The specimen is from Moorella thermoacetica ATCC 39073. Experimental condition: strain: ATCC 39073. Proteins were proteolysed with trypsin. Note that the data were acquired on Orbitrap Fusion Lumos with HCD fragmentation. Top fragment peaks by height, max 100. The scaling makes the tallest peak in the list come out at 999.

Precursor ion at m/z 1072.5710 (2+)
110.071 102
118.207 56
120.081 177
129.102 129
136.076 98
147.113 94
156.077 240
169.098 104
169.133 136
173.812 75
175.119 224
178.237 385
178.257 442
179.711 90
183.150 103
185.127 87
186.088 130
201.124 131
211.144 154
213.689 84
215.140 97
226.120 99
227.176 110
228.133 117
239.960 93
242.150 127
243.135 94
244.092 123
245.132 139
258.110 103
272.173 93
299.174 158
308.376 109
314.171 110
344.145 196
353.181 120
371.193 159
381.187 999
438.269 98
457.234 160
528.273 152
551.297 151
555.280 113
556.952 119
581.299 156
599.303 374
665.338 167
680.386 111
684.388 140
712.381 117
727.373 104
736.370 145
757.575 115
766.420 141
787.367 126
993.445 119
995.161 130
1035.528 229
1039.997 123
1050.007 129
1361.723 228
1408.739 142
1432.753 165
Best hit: DDLLAALAGVVAGIEAGGGLPGAH
Reliability: very strong, 99%
Elemental formula: C94H154N26O31
Calculated monoisotopic mass: 2143.1273 Da
Intensity explained: 45%
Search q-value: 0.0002
Neutral mass: 2143.127 Da
Termini: one end was not made by the enzyme
Assignments: immonium H = 110.07 | y1+ = 156.08 | int AGG = 186.09 | int PGA = 226.12 | int AGV = 228.13 | int LAG = 242.15 | int EAG = 258.11 | int IEA = 314.17 | b3+ = 344.15 | int AGIE = 371.19 | y4+ = 381.19 | b4+ = 457.23 | b5+ = 528.27 | y6+ = 551.30 | b6-H2O+ = 581.30 | b6+ = 599.30 | y8+ = 665.34 | b7+ = 712.38 | y9+ = 736.37 | y12+ = 1035.53 | y16+ = 1361.72 | y17+ = 1432.75